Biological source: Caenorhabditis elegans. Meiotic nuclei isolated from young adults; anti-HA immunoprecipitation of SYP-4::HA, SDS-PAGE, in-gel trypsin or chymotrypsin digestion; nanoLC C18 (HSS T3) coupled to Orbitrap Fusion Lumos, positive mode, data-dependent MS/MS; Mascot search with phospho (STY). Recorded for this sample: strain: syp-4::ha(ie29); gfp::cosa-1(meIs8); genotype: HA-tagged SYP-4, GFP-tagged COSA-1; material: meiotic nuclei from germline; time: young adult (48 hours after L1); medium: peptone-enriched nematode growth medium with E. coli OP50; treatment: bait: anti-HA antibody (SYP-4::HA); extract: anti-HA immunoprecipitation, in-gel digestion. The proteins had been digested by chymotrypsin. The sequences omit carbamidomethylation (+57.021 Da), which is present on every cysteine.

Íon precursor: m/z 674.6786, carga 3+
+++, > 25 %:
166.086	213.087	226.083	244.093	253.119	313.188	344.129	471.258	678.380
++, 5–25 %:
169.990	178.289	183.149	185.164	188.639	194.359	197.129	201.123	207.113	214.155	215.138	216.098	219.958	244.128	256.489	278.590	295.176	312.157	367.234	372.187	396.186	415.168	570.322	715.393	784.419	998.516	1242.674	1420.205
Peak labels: 166.09: y1 +F, 253.12: y2 +S, 244.09: b2 +DQ, 372.19: b3 +K, 471.26: b4 +V, 570.32: b5 +V, 1242.67: b12, 678.38: b13++ +I, 784.42: b15++ +PD, 226.08: b2-H2O, 216.10: a2, 213.09: internal PD, 344.13: internal PDM
Candidates:
- DQKVVASTGKVEIPDMASF | 0.99
Chemical formula: C88H144N22O30S
Calculated mass: 2021.0139 Da
Observed mass: 2021.014 Da
Order not fixed by the main ion series: D1-Q2, A6-E12, P14-D15, M16-A17